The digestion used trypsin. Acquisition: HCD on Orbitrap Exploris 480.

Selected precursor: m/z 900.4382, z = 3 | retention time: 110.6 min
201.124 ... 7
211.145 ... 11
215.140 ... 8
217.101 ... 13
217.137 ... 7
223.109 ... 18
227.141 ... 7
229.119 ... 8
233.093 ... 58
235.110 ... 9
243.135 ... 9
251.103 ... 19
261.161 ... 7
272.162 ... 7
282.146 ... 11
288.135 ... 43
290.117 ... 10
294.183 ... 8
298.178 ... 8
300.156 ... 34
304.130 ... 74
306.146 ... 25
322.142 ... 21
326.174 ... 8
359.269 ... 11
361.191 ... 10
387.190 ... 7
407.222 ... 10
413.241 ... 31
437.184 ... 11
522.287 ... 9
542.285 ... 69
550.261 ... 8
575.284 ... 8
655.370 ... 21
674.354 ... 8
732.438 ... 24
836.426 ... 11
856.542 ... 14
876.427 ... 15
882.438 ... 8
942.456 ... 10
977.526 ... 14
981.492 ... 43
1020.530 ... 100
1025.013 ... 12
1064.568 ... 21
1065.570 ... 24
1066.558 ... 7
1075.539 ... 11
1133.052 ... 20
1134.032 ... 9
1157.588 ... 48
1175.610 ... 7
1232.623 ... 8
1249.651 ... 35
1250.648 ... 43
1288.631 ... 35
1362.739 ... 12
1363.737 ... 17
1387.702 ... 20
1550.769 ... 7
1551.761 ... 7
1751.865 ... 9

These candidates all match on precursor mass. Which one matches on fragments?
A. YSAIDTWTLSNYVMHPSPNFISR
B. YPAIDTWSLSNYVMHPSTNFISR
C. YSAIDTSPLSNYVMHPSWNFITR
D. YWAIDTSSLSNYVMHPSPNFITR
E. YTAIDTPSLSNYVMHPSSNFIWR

C, i.e. YSAIDTSPLSNYVMHPSWNFITR.

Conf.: almost certain, 99%
Peak assignments: 201.124 -> LS internal, 211.145 -> PL internal, 215.140 -> IT internal, 223.109 -> a2, 229.119 -> ID internal, 233.093 -> b2-H2O, 251.103 -> b2, 261.161 -> FI internal, 272.162 -> SAI internal, 298.178 -> SPL internal, 300.156 -> AID internal, 304.130 -> b3-H2O, 322.142 -> b3, 387.190 -> SAID internal, 550.261 -> b5, 575.284 -> PLSNY internal, 674.354 -> PLSNYV internal, 876.427 -> y14++, 981.492 -> y16++, 1020.530 -> y8, 1025.013 -> y17++, 1075.539 -> y18++, 1133.052 -> y19++, 1157.588 -> y9, 1288.631 -> y10, 1387.702 -> y11, 1550.769 -> y12, 1551.761 -> y12 iso1, 1751.865 -> y14